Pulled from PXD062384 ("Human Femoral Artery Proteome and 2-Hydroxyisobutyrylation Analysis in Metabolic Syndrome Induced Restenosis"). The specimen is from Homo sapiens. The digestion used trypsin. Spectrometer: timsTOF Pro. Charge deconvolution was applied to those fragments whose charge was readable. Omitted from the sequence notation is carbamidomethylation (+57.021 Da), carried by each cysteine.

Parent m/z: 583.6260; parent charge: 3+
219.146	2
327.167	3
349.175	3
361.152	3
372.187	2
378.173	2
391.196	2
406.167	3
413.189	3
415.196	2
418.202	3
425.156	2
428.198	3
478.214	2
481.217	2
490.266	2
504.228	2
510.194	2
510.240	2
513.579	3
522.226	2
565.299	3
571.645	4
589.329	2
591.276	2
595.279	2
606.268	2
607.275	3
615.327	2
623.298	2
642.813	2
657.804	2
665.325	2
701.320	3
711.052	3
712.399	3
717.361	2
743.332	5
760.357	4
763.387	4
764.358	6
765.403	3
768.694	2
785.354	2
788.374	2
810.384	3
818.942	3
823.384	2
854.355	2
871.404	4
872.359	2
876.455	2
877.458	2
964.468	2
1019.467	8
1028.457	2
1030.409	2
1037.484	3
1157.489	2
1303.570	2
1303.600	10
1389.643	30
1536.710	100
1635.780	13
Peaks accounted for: 349.175 y3; 478.214 y4; 606.268 y5; 743.332 y6; 623.298 y10 2+; 1389.643 y12; 1536.710 y13; 1635.780 y14; 372.187 SGNL internal; 391.196 VFSG internal; 510.194 HQED internal
Candidate: IVFSGNLFQHQEDSK (0.99)
PTMs: none | Theoretical neutral mass: 1747.8529 Da | Share of listed intensity explained: 53% | Cleavages seen: 8 of 14 | Protein's organism: Homo sapiens | Observed mass: 1747.856 Da | Residues the ladder does not order: S4-G5, N6-Q9, D13-K15